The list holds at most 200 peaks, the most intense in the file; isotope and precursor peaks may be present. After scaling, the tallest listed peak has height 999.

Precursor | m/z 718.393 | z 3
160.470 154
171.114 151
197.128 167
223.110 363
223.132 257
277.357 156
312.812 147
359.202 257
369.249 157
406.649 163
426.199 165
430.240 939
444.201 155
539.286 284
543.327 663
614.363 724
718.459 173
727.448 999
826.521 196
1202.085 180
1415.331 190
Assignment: AALDSVPVTDNMLVLALAPSR
Conf.: 90%
Elemental formula: C94H161N25O30S | Explained intensity: 66% | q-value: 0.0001 | Taxon: Nitrososphaera viennensis | Measured neutral mass: 2152.157 Da
Peak identities:
- internal VP, 197.128
- y3, 359.202
- internal LALA, 369.249
- y4, 430.240
- b6-18, 539.286
- y5, 543.327
- y6, 614.363
- y7, 727.448
- y8, 826.521

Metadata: The analysed material came from Nitrososphaera viennensis EN76. Experimental condition: strain: EN76; material: cells; treatment: copper limitation (TETA chelator); time: 13 days; extract: TRIzol protein extract. Proteins were cut into peptides with trypsin. Recorded on Q Exactive Plus. Fragments with a clear isotope pattern were recalculated as singly charged ions.